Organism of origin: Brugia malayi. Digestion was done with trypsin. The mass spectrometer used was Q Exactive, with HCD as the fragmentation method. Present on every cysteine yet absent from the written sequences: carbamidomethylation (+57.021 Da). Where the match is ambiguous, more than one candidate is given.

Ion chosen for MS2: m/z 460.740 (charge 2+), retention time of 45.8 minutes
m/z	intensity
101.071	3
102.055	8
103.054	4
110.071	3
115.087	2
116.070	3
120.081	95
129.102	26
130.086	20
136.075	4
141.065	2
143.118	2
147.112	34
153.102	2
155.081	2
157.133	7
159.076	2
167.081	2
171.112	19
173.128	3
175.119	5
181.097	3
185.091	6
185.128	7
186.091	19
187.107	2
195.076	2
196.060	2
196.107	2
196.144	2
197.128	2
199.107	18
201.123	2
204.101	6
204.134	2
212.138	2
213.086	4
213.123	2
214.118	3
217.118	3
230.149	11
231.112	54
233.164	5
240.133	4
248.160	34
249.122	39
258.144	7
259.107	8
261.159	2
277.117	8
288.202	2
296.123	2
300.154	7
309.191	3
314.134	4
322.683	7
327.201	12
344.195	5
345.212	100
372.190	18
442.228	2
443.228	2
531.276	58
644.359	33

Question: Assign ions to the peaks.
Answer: 102.055 [a1] | 120.081 [Imm-F] | 129.102 [y1-H2O] | 130.086 [y1-NH3] | 147.112 [y1] | 157.133 [int LA-CO] | 171.112 [int PT-CO] | 181.097 [int PT-H2O] | 185.091 [int DP-CO] | 185.128 [int LA] | 199.107 [int PT] | 213.086 [int DP] | 230.149 [y2-H2O] | 233.164 [int FL-CO] | 248.160 [y2] | 249.122 [a2] | 259.107 [b2-H2O] | 261.159 [int FL] | 277.117 [b2] | 296.123 [int DPT-H2O] | 300.154 [int LAD] | 314.134 [int DPT] | 322.683 [y6²⁺] | 327.201 [y3-H2O] | 345.212 [y3] | 372.190 [b3-H2O] | 442.228 [y4-H2O] | 443.228 [b4-H2O] | 531.276 [y5] | 644.359 [y6]

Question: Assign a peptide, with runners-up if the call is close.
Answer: {"EFLADPTK": "98%"}

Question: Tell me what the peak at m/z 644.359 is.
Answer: m/z 644.359 = y6; the last 6 residues (LADPTK), charge 1+.

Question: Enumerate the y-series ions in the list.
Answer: y1, y2, y3, y5 and y6.

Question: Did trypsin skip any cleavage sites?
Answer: No, none.

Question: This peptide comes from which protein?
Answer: 60S acidic ribosomal protein P0 (bma-rla-0, A0A0K0IYX6), residues 267 to 274 (shared; other genes: 1).